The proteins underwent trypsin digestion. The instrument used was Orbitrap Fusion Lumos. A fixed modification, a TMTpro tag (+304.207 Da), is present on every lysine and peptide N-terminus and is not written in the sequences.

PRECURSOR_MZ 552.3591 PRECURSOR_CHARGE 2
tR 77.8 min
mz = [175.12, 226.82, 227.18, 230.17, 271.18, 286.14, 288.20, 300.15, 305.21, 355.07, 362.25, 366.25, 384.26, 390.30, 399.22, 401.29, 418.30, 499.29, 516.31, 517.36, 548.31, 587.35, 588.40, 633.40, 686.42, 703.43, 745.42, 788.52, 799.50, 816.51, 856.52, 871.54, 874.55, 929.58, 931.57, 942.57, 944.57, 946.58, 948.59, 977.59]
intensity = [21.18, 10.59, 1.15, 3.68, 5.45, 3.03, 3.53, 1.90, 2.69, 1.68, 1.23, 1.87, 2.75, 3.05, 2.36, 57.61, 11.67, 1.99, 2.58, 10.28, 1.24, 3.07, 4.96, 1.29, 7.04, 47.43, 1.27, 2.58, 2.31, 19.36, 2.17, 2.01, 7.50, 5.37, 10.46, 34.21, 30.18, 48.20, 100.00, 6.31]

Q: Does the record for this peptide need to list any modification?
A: Nope.

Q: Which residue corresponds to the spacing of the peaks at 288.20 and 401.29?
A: Subtraction gives 113.09, which matches the residue mass of leucine or isoleucine (L/I) (113.08).

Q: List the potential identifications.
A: LVADLIR - 99%

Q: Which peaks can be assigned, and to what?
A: 175.12 y1 | 227.18 LI internal | 271.18 y2-17 | 286.14 VAD internal | 288.20 y2 | 300.15 ADL internal | 305.21 tag ion | 384.26 y3-17 | 390.30 a1 | 399.22 VADL internal | 401.29 y3 | 418.30 b1 | 499.29 y4-17 | 516.31 y4 | 517.36 b2 | 587.35 y5 | 588.40 b3 | 686.42 y6 | 703.43 b4 | 788.52 a5 | 816.51 b5

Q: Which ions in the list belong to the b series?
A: b1, b2, b3, b4 and b5.